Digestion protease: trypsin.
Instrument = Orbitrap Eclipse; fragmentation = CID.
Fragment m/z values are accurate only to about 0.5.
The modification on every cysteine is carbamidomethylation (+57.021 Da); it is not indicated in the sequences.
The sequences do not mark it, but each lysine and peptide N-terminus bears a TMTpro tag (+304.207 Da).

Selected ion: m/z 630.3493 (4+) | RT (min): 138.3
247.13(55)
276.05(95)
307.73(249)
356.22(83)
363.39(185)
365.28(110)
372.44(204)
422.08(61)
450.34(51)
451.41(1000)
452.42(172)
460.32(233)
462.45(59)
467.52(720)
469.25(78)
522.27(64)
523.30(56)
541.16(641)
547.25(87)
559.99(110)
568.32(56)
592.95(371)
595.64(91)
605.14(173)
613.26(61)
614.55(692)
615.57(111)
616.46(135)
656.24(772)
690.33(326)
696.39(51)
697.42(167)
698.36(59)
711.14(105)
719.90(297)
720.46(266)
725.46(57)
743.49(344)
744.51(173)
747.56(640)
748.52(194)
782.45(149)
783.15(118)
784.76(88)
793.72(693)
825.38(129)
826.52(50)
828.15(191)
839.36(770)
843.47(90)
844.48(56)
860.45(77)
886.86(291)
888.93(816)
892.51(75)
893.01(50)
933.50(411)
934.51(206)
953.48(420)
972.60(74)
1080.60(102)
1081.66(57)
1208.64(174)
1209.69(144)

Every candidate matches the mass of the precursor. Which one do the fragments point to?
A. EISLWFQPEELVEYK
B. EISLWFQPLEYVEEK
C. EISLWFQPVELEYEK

Candidate A.

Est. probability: 99%
Fragment matches:
451.41  y1
614.55  y2
307.73  y2²⁺
743.49  y3
372.44  y3²⁺
422.08  y4²⁺
656.24  y8²⁺
719.90  y9²⁺
793.72  y10²⁺
886.86  y11²⁺
547.25  b2
747.56  b4
933.50  b5
467.52  b5²⁺
1080.60  b6
1208.64  b7
605.14  b7²⁺
782.45  b10²⁺
839.36  b11²⁺
888.93  b12²⁺
953.48  b13²⁺
725.46  y3-H2O
711.14  y9-H2O²⁺
616.46  b3-H2O
452.42  y1+i
615.57  y2+i
744.51  y3+i
748.52  b4+i
934.51  b5+i
1081.66  b6+i
1209.69  b7+i